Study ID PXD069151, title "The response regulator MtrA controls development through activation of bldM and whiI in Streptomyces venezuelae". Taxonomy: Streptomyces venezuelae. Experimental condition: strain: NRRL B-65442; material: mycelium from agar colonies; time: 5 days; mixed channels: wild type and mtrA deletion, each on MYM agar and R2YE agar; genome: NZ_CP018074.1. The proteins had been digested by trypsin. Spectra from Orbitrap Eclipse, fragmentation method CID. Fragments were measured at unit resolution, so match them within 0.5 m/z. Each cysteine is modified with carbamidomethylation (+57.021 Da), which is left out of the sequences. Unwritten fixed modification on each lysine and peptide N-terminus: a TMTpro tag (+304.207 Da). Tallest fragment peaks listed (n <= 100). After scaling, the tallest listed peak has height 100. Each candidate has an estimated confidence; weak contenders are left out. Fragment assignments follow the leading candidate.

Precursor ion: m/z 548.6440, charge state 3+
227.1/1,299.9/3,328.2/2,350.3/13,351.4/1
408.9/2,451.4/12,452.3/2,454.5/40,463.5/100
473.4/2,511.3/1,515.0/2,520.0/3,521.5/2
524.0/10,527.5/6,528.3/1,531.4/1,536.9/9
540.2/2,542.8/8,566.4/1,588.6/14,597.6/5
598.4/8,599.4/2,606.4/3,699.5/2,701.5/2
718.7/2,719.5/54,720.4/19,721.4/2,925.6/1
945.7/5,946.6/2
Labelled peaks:
463.5 → y5^2
719.5 → b4
454.5 → y5-H2O^2
720.4 → b4 iso1
588.6 → b8-H2O^2
350.3 → y3^2
451.4 → y1
524.0 → b7^2
542.8 → p-H2O^3
598.4 → y2
597.6 → b8^2
945.7 → b6
520.0 → y6^2
606.4 → b3
299.9 → y2^2
699.5 → y3
946.6 → b6 iso1
452.3 → y1 iso1
599.4 → y2 iso1
925.6 → y5
Proposed peptide: DVSLPETM(ox)K [99%]
Elemental formula: C59[13C]14H124N12[15N]4O23S | Calculated mass: 1642.9097 Da | Precursor error: +0.3 ppm | Matched intensity: 89%